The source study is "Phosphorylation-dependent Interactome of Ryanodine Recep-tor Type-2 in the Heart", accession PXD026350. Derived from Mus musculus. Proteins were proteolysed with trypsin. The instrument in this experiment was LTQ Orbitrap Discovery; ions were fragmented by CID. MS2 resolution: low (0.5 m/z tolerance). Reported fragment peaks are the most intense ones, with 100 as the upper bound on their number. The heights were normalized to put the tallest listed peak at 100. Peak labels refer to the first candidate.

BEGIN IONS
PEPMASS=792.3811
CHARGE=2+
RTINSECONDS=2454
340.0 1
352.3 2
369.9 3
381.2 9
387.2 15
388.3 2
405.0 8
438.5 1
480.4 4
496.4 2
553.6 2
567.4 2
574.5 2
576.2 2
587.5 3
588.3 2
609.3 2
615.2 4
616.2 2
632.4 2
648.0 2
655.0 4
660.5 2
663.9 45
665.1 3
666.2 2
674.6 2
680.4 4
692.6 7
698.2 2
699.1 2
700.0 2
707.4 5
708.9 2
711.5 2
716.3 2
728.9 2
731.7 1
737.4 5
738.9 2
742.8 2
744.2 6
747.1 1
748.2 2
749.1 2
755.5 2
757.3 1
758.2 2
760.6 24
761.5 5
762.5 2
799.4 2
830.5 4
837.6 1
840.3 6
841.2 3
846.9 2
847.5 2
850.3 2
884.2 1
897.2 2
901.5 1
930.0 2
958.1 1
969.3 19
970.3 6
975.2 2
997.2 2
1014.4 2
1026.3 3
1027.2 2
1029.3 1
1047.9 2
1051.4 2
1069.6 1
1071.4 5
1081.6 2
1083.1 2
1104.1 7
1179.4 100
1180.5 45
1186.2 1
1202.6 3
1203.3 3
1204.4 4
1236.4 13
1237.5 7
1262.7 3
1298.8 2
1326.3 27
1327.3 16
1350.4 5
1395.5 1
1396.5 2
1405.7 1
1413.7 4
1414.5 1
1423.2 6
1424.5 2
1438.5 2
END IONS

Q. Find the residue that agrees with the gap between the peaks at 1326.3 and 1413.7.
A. Measured gap 87.4 versus residue mass 87.0: a match to serine (S).

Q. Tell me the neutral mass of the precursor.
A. The neutral mass is 1582.748 Da, from (m/z − 1.00728) × 2.

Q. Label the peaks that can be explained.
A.
  381.2 y3 +FSK
  680.4 y6 +AEV
  840.3 y7 +C[+57.0215]
  969.3 y8 +E
  1179.4 y10 +PI
  1326.3 y11 +M[+15.9949]
  663.9 y11^2
  1413.7 y12 +S
  707.4 y12^2
  405.0 b3 +[+57.0215]-LSM[+15.9949]
  615.2 b5 +PI
  744.2 b6 +E
  975.2 b8 +C[+57.0215]A
  1203.3 b10 +EV
  1350.4 b11 +F
  387.2 b3-H2O
  388.3 b3-H2O M+1
  616.2 b5 M+1
  841.2 y7 M+1
  970.3 y8 M+1
  1180.5 y10 M+1
  1327.3 y11 M+1
  1414.5 y12 M+1

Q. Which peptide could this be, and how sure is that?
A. [+57.0215]-LSM[+15.9949]PIEC[+57.0215]AEVFSK [fairly confident, 85%]

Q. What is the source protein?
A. Ryanodine receptor 2 (Ryr2, E9Q401), residues 1304 to 1316.

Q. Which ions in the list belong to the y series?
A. y3, y6, y7, y8, y10, y11 and y12.